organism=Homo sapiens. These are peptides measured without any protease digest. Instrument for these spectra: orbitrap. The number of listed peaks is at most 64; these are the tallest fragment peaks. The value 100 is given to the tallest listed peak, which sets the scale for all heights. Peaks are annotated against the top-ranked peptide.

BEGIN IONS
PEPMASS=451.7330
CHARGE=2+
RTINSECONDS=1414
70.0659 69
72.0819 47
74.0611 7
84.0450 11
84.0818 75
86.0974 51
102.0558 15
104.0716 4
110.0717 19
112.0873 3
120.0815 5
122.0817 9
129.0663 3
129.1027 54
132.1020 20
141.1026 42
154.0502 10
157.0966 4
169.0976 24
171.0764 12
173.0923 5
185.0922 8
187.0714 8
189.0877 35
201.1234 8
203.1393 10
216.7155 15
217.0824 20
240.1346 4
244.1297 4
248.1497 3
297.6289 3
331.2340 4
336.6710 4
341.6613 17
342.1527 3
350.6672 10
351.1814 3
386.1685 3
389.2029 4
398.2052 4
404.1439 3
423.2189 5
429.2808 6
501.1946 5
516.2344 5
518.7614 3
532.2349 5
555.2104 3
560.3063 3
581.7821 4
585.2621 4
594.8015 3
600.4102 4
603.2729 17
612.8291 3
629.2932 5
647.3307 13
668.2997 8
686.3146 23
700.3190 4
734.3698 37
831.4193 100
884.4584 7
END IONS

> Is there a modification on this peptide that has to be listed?
The answer is no.

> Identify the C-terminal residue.
Leucine or isoleucine, symbol L/I.

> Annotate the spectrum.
{"132.1020": "y1", "203.1393": "y2", "331.2340": "y3", "560.3063": "y5", "647.3307": "y6", "734.3698": "y7", "831.4193": "y8", "169.0976": "b2", "350.6672": "b7²⁺", "555.2104": "b6-NH3", "341.6613": "b7-H2O²⁺", "342.1527": "b7-NH3²⁺", "141.1026": "a2", "157.0966": "int PS-CO", "185.0922": "int PS", "244.1297": "int DK", "386.1685": "int PSSN", "404.1439": "int SSND", "501.1946": "int PSSND", "629.2932": "int PSSNDK", "70.0659": "imm. P", "84.0818": "imm. K-NH3", "86.0974": "imm. L/I"}

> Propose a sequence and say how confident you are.
APSSNDKAL (99%)

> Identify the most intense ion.
Ion: y8. m/z: 831.4193. Corresponds to the last 8 residues (PSSNDKAL), charge 1+.

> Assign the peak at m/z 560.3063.
The annotation at m/z 560.3063 is y5, which stands for the last 5 residues (NDKAL), charge 1+.

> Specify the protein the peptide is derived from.
NPC intracellular cholesterol transporter 1 (NPC1, O15118), residues 165 to 173.

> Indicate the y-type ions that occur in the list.
y1, y2, y3, y5, y6, y7 and y8.